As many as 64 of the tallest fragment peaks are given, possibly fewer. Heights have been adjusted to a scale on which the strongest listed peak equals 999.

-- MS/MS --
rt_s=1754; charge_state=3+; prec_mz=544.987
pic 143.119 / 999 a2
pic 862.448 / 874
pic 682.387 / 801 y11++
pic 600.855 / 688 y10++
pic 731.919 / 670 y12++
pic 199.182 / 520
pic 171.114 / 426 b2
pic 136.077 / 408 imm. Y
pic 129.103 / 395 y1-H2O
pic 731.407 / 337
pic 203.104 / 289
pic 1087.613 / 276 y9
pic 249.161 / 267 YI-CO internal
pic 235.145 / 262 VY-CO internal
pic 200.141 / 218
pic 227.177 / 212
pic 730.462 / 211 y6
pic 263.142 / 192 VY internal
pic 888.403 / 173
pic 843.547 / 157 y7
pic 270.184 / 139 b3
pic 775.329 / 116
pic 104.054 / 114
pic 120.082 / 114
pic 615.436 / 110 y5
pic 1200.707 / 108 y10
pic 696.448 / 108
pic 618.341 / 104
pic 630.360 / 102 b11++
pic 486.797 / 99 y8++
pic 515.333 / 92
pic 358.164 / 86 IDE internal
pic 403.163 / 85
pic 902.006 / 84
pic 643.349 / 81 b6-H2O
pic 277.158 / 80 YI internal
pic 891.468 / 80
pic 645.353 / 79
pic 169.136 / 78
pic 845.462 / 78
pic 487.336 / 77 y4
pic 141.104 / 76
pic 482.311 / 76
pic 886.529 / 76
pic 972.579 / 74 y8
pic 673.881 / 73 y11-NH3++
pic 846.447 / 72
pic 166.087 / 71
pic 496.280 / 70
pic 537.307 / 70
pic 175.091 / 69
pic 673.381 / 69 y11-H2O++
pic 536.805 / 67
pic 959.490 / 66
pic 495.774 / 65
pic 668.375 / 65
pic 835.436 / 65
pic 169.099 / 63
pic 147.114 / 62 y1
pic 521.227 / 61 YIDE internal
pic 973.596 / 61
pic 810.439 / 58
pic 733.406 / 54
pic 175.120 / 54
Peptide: GIVYIDEIDKIARK [almost certain]
Mods: none | Molecular formula: C74H125N19O22 | Matched intensity: 58% | Backbone bonds with an ion: 11 of 13 | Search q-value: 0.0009 | Observed mass: 1631.939 Da | Order not fixed by the main ion series: G1-I2, A12-R13

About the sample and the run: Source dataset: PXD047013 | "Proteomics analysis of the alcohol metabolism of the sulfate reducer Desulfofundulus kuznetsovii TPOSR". Sample organism: Desulfofundulus sp. TPOSR. Sample conditions: strain: TPOSR (DSM 110707); genome: GCF_011393055.1; material: cells; treatment: methanol (20 mM) as electron donor; time: mid-exponential phase. Cleavage enzyme: trypsin. MS2 spectra: HCD, acquired on Orbitrap Exploris 480.